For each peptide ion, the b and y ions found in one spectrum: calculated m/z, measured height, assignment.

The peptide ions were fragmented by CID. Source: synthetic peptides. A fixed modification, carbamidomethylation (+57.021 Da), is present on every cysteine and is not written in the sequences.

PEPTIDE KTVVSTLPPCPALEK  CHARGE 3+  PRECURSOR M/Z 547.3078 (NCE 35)
165.113 ; intensité 4 = b3++
195.123 ; intensité 10 = y3++
214.647 ; intensité 10 = b4++
230.150 ; intensité 9 = b2
230.642 ; intensité 9 = y4++
258.163 ; intensité 36 = b5++
276.155 ; intensité 57 = y2
279.168 ; intensité 19 = y5++
308.687 ; intensité 5 = b6++
329.218 ; intensité 93 = b3
359.184 ; intensité 18 = y6++
365.229 ; intensité 96 = b7++
389.239 ; intensité 93 = y3
428.287 ; intensité 42 = b4
460.277 ; intensité 60 = y4
462.282 ; intensité 142 = b9++
512.778 ; intensité 106 = y9++
515.319 ; intensité 339 = b5
557.329 ; intensité 56 = y5
563.302 ; intensité 15 = y10++
606.818 ; intensité 60 = y11++
616.366 ; intensité 140 = b6
626.342 ; intensité 32 = b12++
656.352 ; intensité 25 = y12++
682.884 ; intensité 51 = b13++
717.360 ; intensité 29 = y6
729.451 ; intensité 1000 = b7
747.405 ; intensité 39 = b14++
756.411 ; intensité 45 = y14++
814.413 ; intensité 186 = y7
826.503 ; intensité 18 = b8
911.466 ; intensité 223 = y8
923.556 ; intensité 299 = b9
1024.550 ; intensité 1 = y9
1083.587 ; intensité 3 = b10
1125.597 ; intensité 1 = y10

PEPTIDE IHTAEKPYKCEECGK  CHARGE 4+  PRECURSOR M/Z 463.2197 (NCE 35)
147.113 ; intensité 6 = y1
176.603 ; intensité 2 = b3++
182.586 ; intensité 1 = y3++
204.134 ; intensité 10 = y2
227.462 ; intensité 1 = b6+++
251.150 ; intensité 224 = b2
276.642 ; intensité 4 = b5++
304.130 ; intensité 1 = y7+++
311.629 ; intensité 1 = y5++
314.168 ; intensité 10 = b8+++
340.690 ; intensité 23 = b6++
352.198 ; intensité 38 = b3
356.866 ; intensité 3 = b9+++
358.485 ; intensité 5 = y8+++
364.165 ; intensité 52 = y3
389.216 ; intensité 26 = b7++
390.835 ; intensité 691 = y9+++
410.210 ; intensité 14 = b10+++
423.235 ; intensité 21 = b4
433.534 ; intensité 51 = y10+++
453.224 ; intensité 18 = b11+++
455.691 ; intensité 14 = y7++
470.748 ; intensité 13 = b8++
476.548 ; intensité 14 = y11+++
493.208 ; intensité 38 = y4
496.238 ; intensité 8 = b12+++
500.227 ; intensité 109 = y12+++
537.223 ; intensité 136 = y8++
549.582 ; intensité 23 = b13+++
552.278 ; intensité 135 = b5
568.589 ; intensité 104 = b14+++
579.596 ; intensité 320 = y14+++
585.750 ; intensité 1000 = y9++
614.811 ; intensité 8 = b10++
622.250 ; intensité 36 = y5
649.797 ; intensité 46 = y10++
679.332 ; intensité 7 = b11++
680.373 ; intensité 45 = b6
714.318 ; intensité 71 = y11++
743.853 ; intensité 2 = b12++
749.837 ; intensité 18 = y12++
782.281 ; intensité 43 = y6
800.361 ; intensité 18 = y13++
910.376 ; intensité 15 = y7
940.489 ; intensité 1 = b8
1073.439 ; intensité 2 = y8
1170.492 ; intensité 4 = y9

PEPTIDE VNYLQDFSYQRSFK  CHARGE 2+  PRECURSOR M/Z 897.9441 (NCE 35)
294.181 ; intensité 25 = y2
377.182 ; intensité 222 = b3
381.213 ; intensité 50 = y3
458.238 ; intensité 4 = y7++
490.266 ; intensité 60 = b4
531.772 ; intensité 34 = y8++
537.314 ; intensité 146 = y4
589.285 ; intensité 20 = y9++
618.325 ; intensité 42 = b5
653.315 ; intensité 70 = y10++
665.373 ; intensité 125 = y5
707.841 ; intensité 16 = b11++
709.857 ; intensité 218 = y11++
733.352 ; intensité 143 = b6
751.357 ; intensité 30 = b12++
791.388 ; intensité 457 = y12++
824.891 ; intensité 16 = b13++
828.436 ; intensité 216 = y6
848.410 ; intensité 212 = y13++
880.420 ; intensité 175 = b7
915.468 ; intensité 355 = y7
967.452 ; intensité 18 = b8
1062.537 ; intensité 1000 = y8
1130.515 ; intensité 14 = b9
1177.564 ; intensité 549 = y9
1258.574 ; intensité 12 = b10
1305.622 ; intensité 405 = y10
1414.675 ; intensité 89 = b11
1418.706 ; intensité 126 = y11
1501.707 ; intensité 62 = b12
1581.770 ; intensité 47 = y12
1648.775 ; intensité 97 = b13
1695.812 ; intensité 2 = y13

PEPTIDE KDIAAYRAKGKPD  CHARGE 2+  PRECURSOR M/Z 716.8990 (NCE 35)
231.098 ; intensité 140 = y2
244.129 ; intensité 50 = b2
357.213 ; intensité 26 = b3
359.193 ; intensité 34 = y3
386.227 ; intensité 3 = y7++
416.214 ; intensité 57 = y4
428.250 ; intensité 18 = b4
445.248 ; intensité 9 = b8++
499.287 ; intensité 34 = b5
503.277 ; intensité 4 = y9++
509.296 ; intensité 65 = b9++
537.806 ; intensité 86 = b10++
538.796 ; intensité 6 = y10++
544.309 ; intensité 27 = y5
595.338 ; intensité 514 = y11++
601.854 ; intensité 1000 = b11++
615.346 ; intensité 35 = y6
650.380 ; intensité 64 = b12++
652.852 ; intensité 180 = y12++
662.351 ; intensité 20 = b6
771.447 ; intensité 37 = y7
818.452 ; intensité 30 = b7
889.489 ; intensité 52 = b8
934.510 ; intensité 92 = y8
1005.548 ; intensité 88 = y9
1017.584 ; intensité 237 = b9
1074.605 ; intensité 86 = b10
1076.585 ; intensité 76 = y10
1189.669 ; intensité 69 = y11
1202.700 ; intensité 342 = b11
1304.696 ; intensité 13 = y12

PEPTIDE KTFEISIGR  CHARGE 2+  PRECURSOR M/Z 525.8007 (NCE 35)
175.119 ; intensité 12 = y1
230.150 ; intensité 61 = b2
232.140 ; intensité 34 = y2
345.224 ; intensité 47 = y3
377.218 ; intensité 14 = b3
410.234 ; intensité 1 = b7++
411.229 ; intensité 13 = y7++
432.257 ; intensité 266 = y4
461.753 ; intensité 19 = y8++
506.261 ; intensité 55 = b4
545.341 ; intensité 291 = y5
619.345 ; intensité 86 = b5
674.383 ; intensité 225 = y6
706.377 ; intensité 21 = b6
819.461 ; intensité 28 = b7
821.452 ; intensité 708 = y7
876.483 ; intensité 15 = b8
922.499 ; intensité 1000 = y8

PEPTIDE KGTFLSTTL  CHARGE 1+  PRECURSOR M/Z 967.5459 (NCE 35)
287.171 ; intensité 20 = b3
334.197 ; intensité 5 = y3
421.229 ; intensité 13 = y4
434.240 ; intensité 82 = b4
534.313 ; intensité 17 = y5
547.324 ; intensité 456 = b5
634.356 ; intensité 323 = b6
681.382 ; intensité 73 = y6
735.404 ; intensité 595 = b7
782.429 ; intensité 95 = y7
836.451 ; intensité 1000 = b8
839.451 ; intensité 56 = y8

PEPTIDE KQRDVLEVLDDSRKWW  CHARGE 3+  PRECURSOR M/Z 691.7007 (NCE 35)
205.097 ; intensité 23 = y1
207.135 ; intensité 2 = b3++
257.161 ; intensité 9 = b2
260.139 ; intensité 2 = y3++
264.648 ; intensité 4 = b4++
314.182 ; intensité 15 = b5++
338.190 ; intensité 7 = y4++
370.724 ; intensité 73 = b6++
391.176 ; intensité 77 = y2
413.262 ; intensité 40 = b3
435.246 ; intensité 147 = b7++
484.780 ; intensité 301 = b8++
496.733 ; intensité 87 = y7++
519.271 ; intensité 81 = y3
528.289 ; intensité 127 = b4
541.322 ; intensité 138 = b9++
553.275 ; intensité 179 = y8++
598.835 ; intensité 77 = b10++
602.809 ; intensité 142 = y9++
627.357 ; intensité 71 = b5
656.349 ; intensité 152 = b11++
667.330 ; intensité 47 = y10++
675.373 ; intensité 52 = y4
699.865 ; intensité 9 = b12++
723.872 ; intensité 42 = y11++
740.441 ; intensité 100 = b6
762.405 ; intensité 204 = y5
773.407 ; intensité 70 = y12++
777.915 ; intensité 150 = b13++
830.920 ; intensité 61 = y13++
841.963 ; intensité 1000 = b14++
869.484 ; intensité 283 = b7
877.432 ; intensité 205 = y6
908.971 ; intensité 30 = y14++
935.003 ; intensité 227 = b15++
968.552 ; intensité 161 = b8
973.000 ; intensité 40 = y15++
992.458 ; intensité 475 = y7
1081.636 ; intensité 44 = b9
1105.542 ; intensité 252 = y8
1196.663 ; intensité 127 = b10
1204.611 ; intensité 55 = y9
1311.690 ; intensité 118 = b11
1333.654 ; intensité 17 = y10
1398.722 ; intensité 1 = b12
1446.738 ; intensité 1 = y11
1545.806 ; intensité 1 = y12
1554.823 ; intensité 1 = b13
1660.833 ; intensité 1 = y13

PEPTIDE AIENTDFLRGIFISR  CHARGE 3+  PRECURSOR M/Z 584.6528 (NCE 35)
175.119 ; intensité 1 = y1
185.128 ; intensité 46 = b2
188.121 ; intensité 1 = y3++
261.655 ; intensité 6 = y4++
262.151 ; intensité 5 = y2
314.171 ; intensité 13 = b3
318.197 ; intensité 1 = y5++
375.235 ; intensité 12 = y3
424.759 ; intensité 23 = y7++
428.214 ; intensité 6 = b4
481.301 ; intensité 19 = y8++
522.303 ; intensité 75 = y4
529.262 ; intensité 11 = b5
530.775 ; intensité 24 = b9++
554.835 ; intensité 33 = y9++
559.285 ; intensité 20 = b10++
612.348 ; intensité 47 = y10++
615.828 ; intensité 37 = b11++
635.388 ; intensité 2 = y5
644.289 ; intensité 6 = b6
662.872 ; intensité 47 = y11++
689.362 ; intensité 11 = b12++
692.409 ; intensité 18 = y6
719.894 ; intensité 212 = y12++
745.904 ; intensité 3 = b13++
784.415 ; intensité 1000 = y13++
789.420 ; intensité 2 = b14++
791.357 ; intensité 19 = b7
840.957 ; intensité 6 = y14++
904.441 ; intensité 4 = b8
961.594 ; intensité 1 = y8
1060.542 ; intensité 1 = b9
1117.564 ; intensité 6 = b10
1230.648 ; intensité 1 = b11

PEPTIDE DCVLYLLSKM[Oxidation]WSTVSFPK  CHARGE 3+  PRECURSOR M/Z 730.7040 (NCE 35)
239.637 ; intensité 17 = y4++
244.166 ; intensité 71 = y2
276.065 ; intensité 86 = b2
289.171 ; intensité 15 = y5++
375.133 ; intensité 81 = b3
383.211 ; intensité 41 = y7++
391.234 ; intensité 98 = y3
476.250 ; intensité 73 = y8++
478.266 ; intensité 108 = y4
488.217 ; intensité 99 = b4
546.792 ; intensité 131 = b9++
549.768 ; intensité 90 = y9++
577.334 ; intensité 200 = y5
613.816 ; intensité 195 = y10++
620.309 ; intensité 204 = b10++
651.281 ; intensité 172 = b5
657.332 ; intensité 424 = y11++
678.382 ; intensité 277 = y6
713.349 ; intensité 1000 = b11++
756.865 ; intensité 234 = b12++
764.365 ; intensité 122 = b6
765.414 ; intensité 345 = y7
770.416 ; intensité 209 = y13++
851.947 ; intensité 526 = y14++
856.923 ; intensité 95 = b14++
877.449 ; intensité 198 = b7
900.439 ; intensité 170 = b15++
908.489 ; intensité 632 = y15++
951.493 ; intensité 217 = y8
958.023 ; intensité 426 = y16++
964.481 ; intensité 274 = b8
973.973 ; intensité 166 = b16++
1022.500 ; intensité 155 = b17++
1092.576 ; intensité 64 = b9
1098.529 ; intensité 114 = y9
1226.624 ; intensité 19 = y10
1239.611 ; intensité 101 = b10
1313.656 ; intensité 55 = y11
1425.691 ; intensité 9 = b11

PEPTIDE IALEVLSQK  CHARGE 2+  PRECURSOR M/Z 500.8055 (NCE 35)
147.113 ; intensité 49 = y1
185.128 ; intensité 654 = b2
238.147 ; intensité 4 = y4++
275.171 ; intensité 79 = y2
298.213 ; intensité 200 = b3
352.203 ; intensité 24 = y6++
362.203 ; intensité 1000 = y3
408.745 ; intensité 238 = y7++
427.255 ; intensité 272 = b4
444.263 ; intensité 104 = y8++
475.287 ; intensité 457 = y4
526.324 ; intensité 278 = b5
574.356 ; intensité 507 = y5
639.408 ; intensité 360 = b6
703.398 ; intensité 429 = y6
726.440 ; intensité 25 = b7
816.483 ; intensité 660 = y7
854.498 ; intensité 23 = b8
887.520 ; intensité 93 = y8

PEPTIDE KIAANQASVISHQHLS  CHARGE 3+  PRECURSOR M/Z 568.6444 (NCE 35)
219.134 ; intensité 52 = y2
242.186 ; intensité 30 = b2
311.159 ; intensité 15 = y5++
313.223 ; intensité 19 = b3
313.685 ; intensité 19 = b6++
349.203 ; intensité 15 = b7++
354.675 ; intensité 36 = y6++
356.193 ; intensité 44 = y3
384.261 ; intensité 65 = b4
392.719 ; intensité 25 = b8++
411.217 ; intensité 91 = y7++
442.253 ; intensité 22 = b9++
484.251 ; intensité 82 = y4
498.303 ; intensité 52 = b5
504.267 ; intensité 72 = y9++
539.786 ; intensité 178 = y10++
542.311 ; intensité 109 = b11++
603.815 ; intensité 61 = y11++
610.841 ; intensité 49 = b12++
621.310 ; intensité 95 = y5
626.362 ; intensité 35 = b6
660.836 ; intensité 85 = y12++
674.870 ; intensité 136 = b13++
696.355 ; intensité 116 = y13++
697.399 ; intensité 67 = b7
708.342 ; intensité 260 = y6
731.873 ; intensité 996 = y14++
743.400 ; intensité 971 = b14++
784.431 ; intensité 53 = b8
788.416 ; intensité 1000 = y15++
799.942 ; intensité 231 = b15++
821.426 ; intensité 168 = y7
883.500 ; intensité 106 = b9
920.495 ; intensité 26 = y8
996.584 ; intensité 25 = b10
1007.527 ; intensité 54 = y9
1078.564 ; intensité 15 = y10
1083.616 ; intensité 17 = b11
1206.623 ; intensité 2 = y11
1220.675 ; intensité 2 = b12
1320.666 ; intensité 1 = y12
1391.703 ; intensité 1 = y13